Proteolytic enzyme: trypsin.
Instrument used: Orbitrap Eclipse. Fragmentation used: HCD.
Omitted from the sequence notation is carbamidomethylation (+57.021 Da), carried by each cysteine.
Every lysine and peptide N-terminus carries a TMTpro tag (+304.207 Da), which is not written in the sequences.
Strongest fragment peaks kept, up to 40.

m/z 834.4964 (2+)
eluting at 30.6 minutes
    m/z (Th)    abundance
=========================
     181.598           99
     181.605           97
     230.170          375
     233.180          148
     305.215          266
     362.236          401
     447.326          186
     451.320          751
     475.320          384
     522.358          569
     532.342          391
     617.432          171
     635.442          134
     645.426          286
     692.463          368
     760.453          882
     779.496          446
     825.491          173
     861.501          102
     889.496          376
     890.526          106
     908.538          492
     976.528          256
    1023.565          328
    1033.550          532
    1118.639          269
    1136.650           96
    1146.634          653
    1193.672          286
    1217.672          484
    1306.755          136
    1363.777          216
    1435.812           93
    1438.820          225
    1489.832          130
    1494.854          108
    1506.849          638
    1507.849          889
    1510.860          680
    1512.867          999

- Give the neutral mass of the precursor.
  Neutral mass = 2 × (m/z − 1.00728) = 1666.978 Da.

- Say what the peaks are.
  760.453 is b5, 451.320 is y1, 1146.634 is b9, 522.358 is y2, 1033.550 is b8, 908.538 is y6, 1217.672 is b10, 779.496 is y5, 362.236 is b1, 532.342 is b3, 475.320 is b2, 889.496 is b6, 692.463 is y4, 1023.565 is y7, 1193.672 is y9, 645.426 is b4, 1118.639 is y8-H2O, 305.215 is intact tag, 976.528 is b7, 447.326 is a2, 825.491 is precursor-H2O(2+), 617.432 is y3-H2O, 1306.755 is y10, 635.442 is y3, 890.526 is y6-H2O, 861.501 is a6, 1136.650 is y8

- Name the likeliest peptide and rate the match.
  GLGLDESGLAK, 0.99